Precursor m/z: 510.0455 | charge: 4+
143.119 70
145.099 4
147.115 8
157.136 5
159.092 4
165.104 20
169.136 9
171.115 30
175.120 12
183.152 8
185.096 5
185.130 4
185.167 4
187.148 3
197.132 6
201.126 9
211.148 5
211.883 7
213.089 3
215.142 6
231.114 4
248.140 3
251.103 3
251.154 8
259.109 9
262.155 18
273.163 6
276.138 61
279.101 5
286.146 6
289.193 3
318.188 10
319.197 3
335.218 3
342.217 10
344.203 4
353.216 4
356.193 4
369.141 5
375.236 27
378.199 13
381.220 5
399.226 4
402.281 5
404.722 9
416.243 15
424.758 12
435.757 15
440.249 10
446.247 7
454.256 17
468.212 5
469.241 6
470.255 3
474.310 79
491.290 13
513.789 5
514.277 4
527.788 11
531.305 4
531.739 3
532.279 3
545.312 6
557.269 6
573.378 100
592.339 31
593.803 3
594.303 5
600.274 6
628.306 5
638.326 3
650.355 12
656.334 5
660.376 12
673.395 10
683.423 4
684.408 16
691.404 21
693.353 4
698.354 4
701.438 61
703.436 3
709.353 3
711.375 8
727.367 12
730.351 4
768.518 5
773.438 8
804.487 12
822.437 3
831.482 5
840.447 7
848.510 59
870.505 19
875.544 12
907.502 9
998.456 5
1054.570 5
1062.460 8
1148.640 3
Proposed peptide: IHHHSVPVFIPLEEIAAK
Estimated confidence: probable, 90%
Alternative assignments: LGYSVTAAKQGIFQVVISR, outside chance, 5%
Modified residues: none; Theoretical neutral mass: 2036.1207 Da; Precursor error: +15.8 ppm; Intensity explained: 12%; Bond coverage: 9 of 17
Assignments for the first candidate:
y3^2+ 145.099
y1 147.115
y2-17 201.126
b2 251.154
y3 289.193
b6^2+ 356.193
y4 402.281
b7^2+ 404.722
y8^2+ 435.757
b8^2+ 454.256
b9^2+ 527.788
b5-18 594.303
b6 711.375
y8 870.505
b8 907.502
b9 1054.570
Likely also present: AVDPSSVALVTLGSSK, charge 3, m/z 510.96; its peaks: b2 171.115, b3 286.146, y5 491.290, b6 557.269, y6 592.339, b7 656.334, y7 691.404

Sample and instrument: In terms of species, the sample is from Homo sapiens. The sample: strain: HK-2; material: cells; treatment: sodium oxalate. The digestion used trypsin. Acquisition: HCD on Q Exactive.